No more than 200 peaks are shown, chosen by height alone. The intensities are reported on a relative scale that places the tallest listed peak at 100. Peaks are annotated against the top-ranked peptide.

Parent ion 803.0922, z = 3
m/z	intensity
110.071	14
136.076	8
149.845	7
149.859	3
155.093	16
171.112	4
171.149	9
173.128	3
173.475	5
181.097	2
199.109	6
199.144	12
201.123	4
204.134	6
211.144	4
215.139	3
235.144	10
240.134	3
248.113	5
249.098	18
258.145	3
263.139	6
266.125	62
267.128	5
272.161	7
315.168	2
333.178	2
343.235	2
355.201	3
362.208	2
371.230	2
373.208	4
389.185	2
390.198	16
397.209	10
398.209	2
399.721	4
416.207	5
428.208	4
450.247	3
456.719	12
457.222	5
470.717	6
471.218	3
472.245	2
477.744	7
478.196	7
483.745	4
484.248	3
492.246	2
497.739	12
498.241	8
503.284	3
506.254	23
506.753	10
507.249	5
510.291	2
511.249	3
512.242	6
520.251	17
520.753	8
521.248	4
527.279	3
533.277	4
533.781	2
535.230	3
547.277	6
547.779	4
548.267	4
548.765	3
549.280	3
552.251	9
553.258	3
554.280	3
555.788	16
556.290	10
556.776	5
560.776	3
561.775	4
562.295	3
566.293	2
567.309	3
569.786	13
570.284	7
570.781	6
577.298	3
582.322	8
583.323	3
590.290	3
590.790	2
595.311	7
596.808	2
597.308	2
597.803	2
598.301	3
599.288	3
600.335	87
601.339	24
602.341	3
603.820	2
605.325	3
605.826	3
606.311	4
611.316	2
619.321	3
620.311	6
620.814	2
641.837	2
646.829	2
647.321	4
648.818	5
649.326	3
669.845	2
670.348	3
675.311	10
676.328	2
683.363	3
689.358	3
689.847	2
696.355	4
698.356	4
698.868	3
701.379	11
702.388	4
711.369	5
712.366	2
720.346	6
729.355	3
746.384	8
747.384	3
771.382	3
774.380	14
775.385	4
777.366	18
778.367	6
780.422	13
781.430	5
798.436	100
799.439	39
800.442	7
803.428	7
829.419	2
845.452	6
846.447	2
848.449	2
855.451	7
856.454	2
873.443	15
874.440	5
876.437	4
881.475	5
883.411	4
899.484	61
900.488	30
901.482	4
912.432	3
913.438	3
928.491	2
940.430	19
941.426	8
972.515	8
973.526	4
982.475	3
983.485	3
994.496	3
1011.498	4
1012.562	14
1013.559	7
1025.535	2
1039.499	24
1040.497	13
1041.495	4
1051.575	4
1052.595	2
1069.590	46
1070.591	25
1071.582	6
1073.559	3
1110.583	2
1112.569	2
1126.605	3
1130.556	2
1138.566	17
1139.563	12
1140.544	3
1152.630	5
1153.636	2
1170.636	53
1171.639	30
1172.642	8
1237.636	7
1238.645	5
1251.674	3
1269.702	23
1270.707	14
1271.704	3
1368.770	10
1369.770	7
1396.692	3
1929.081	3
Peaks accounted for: 204.134 is y2, 333.178 is y3, 390.198 is y4, 503.284 is y5, 600.335 is y6, 701.379 is y7, 798.436 is y8, 399.721 is y8²⁺, 899.484 is y9, 450.247 is y9²⁺, 1012.562 is y10, 1069.590 is y11, 1170.636 is y12, 1269.702 is y13, 1368.770 is y14, 266.125 is b2, 535.230 is b5, 777.366 is b6, 389.185 is b6²⁺, 940.430 is b7, 470.717 is b7²⁺, 1039.499 is b8, 520.251 is b8²⁺, 1138.566 is b9, 569.786 is b9²⁺, 1237.636 is b10, 619.321 is b10²⁺, 669.845 is b11²⁺, 698.356 is b12²⁺, 315.168 is y3-H2O, 582.322 is y6-H2O, 780.422 is y8-H2O, 881.475 is y9-H2O, 1051.575 is y11-H2O, 1152.630 is y12-H2O, 1126.605 is y21-H2O²⁺, 248.113 is b2-H2O, 249.098 is b2-NH3, 511.249 is b8-H2O²⁺, 560.776 is b9-H2O²⁺, 689.358 is b12-H2O²⁺, 689.847 is b12-NH3²⁺, 746.384 is b13-NH3²⁺, 912.432 is a7, 1011.498 is a8, 171.112 is internal GI, 171.149 is internal VV-CO, 173.128 is internal VT-CO, 181.097 is internal TP-H2O, 199.109 is internal TP, 199.144 is internal VV, 201.123 is internal VT, 211.144 is internal PL, 215.139 is internal IT, 235.144 is internal YV-CO, 240.134 is internal VTG-H2O, 258.145 is internal VTG, 263.139 is internal YV, 272.161 is internal TGI, 362.208 is internal YVV, 371.230 is internal VTGI, 373.208 is internal TGIT, 397.209 is internal TPTP, 562.295 is internal GK(gg)YV, 595.311 is internal PTPLGE, 675.311 is internal PDGK(gg)Y, 774.380 is internal PDGK(gg)YV, 110.071 is imm. H, 136.076 is imm. Y, 267.128 is b2 M+1, 398.209 is internal TPTP M+1, 471.218 is b7²⁺ M+1, 520.753 is b8²⁺ M+1, 570.284 is b9²⁺ M+1, 570.781 is b9²⁺ M+2, 583.323 is y6-H2O M+1, 601.339 is y6 M+1, 602.341 is y6 M+2, 670.348 is b11²⁺ M+1, 702.388 is y7 M+1, 775.385 is internal PDGK(gg)YV M+1, 778.367 is b6 M+1, 781.430 is y8-H2O M+1, 799.439 is y8 M+1, 800.442 is y8 M+2, 900.488 is y9 M+1, 913.438 is a7 M+1, 941.426 is b7 M+1, 1013.559 is y10 M+1, 1040.497 is b8 M+1, 1041.495 is b8 M+2, 1070.591 is y11 M+1, 1139.563 is b9 M+1, 1153.636 is y12-H2O M+1, 1171.639 is y12 M+1, 1172.642 is y12 M+2, 1238.645 is b10 M+1, 1270.707 is y13 M+1, 1271.704 is y13 M+2, 1369.770 is y14 M+1
Putative IDs:
1. HQPDGK(gg)YVVVTGITPTPLGEGK - 99%
Modifications: a diglycine remnant of ubiquitin on K6
Mass error: +0.2 ppm
Bond coverage: 17 of 21
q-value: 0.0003
Species: Mus musculus
Precursor neutral mass: 2406.255 Da
Order not shown by the fragments: H1-Q2, P3-G5, G21-K22

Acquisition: Sampled organism(s): Mus musculus. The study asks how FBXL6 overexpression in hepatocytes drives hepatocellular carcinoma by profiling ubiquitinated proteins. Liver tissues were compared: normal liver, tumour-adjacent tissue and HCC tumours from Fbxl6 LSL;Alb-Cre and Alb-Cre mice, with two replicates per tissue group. Sample details: material: liver tissue; health: normal tissue. The digesting enzyme was trypsin. The instrument was Orbitrap Fusion, and the fragmentation method was HCD.